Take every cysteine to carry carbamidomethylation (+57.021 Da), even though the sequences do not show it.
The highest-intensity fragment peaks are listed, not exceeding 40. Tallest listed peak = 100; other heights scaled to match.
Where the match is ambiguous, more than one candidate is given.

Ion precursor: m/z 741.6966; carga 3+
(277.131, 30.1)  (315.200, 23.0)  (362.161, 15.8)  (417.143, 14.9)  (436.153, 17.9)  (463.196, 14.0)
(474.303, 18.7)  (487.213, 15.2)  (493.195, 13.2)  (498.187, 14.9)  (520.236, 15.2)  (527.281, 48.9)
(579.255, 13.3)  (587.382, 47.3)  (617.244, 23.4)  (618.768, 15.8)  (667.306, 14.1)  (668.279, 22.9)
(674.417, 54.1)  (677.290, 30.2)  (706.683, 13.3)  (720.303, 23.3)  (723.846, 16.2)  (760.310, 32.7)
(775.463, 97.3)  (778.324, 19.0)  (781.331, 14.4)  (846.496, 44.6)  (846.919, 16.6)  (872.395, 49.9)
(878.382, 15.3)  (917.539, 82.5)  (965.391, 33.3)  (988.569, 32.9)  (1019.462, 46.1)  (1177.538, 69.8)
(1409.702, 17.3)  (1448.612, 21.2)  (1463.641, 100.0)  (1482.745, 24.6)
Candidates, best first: {"SSMEITEEGAEAAAATSLVISR": 0.90}
Calculated monoisotopic mass: 2222.0736 Da; Mass error: -2.5 ppm; Cleavages seen: 8 of 21; Stretches of unproven order: S1-E7, E8-A12, V19-R22
Peak identities:
(277.131, 30.1)[n/a]  (315.200, 23.0)[n/a]  (362.161, 15.8)[n/a]  (417.143, 14.9)[b4-H2O]  (436.153, 17.9)[n/a]  (463.196, 14.0)[n/a]
(474.303, 18.7)[y4]  (487.213, 15.2)[n/a]  (493.195, 13.2)[n/a]  (498.187, 14.9)[n/a]  (520.236, 15.2)[n/a]  (527.281, 48.9)[n/a]
(579.255, 13.3)[n/a]  (587.382, 47.3)[y5]  (617.244, 23.4)[n/a]  (618.768, 15.8)[n/a]  (667.306, 14.1)[n/a]  (668.279, 22.9)[n/a]
(674.417, 54.1)[y6]  (677.290, 30.2)[n/a]  (706.683, 13.3)[n/a]  (720.303, 23.3)[n/a]  (723.846, 16.2)[n/a]  (760.310, 32.7)[b7-H2O]
(775.463, 97.3)[y7]  (778.324, 19.0)[b7]  (781.331, 14.4)[n/a]  (846.496, 44.6)[y8]  (846.919, 16.6)[n/a]  (872.395, 49.9)[n/a]
(878.382, 15.3)[n/a]  (917.539, 82.5)[y9]  (965.391, 33.3)[n/a]  (988.569, 32.9)[y10]  (1019.462, 46.1)[n/a]  (1177.538, 69.8)[n/a]
(1409.702, 17.3)[n/a]  (1448.612, 21.2)[b15]  (1463.641, 100.0)[n/a]  (1482.745, 24.6)[n/a]

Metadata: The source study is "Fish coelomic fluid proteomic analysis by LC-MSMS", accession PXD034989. Proteins were subjected to digestion with trypsin. Measurements were performed with timsTOF Pro as the instrument.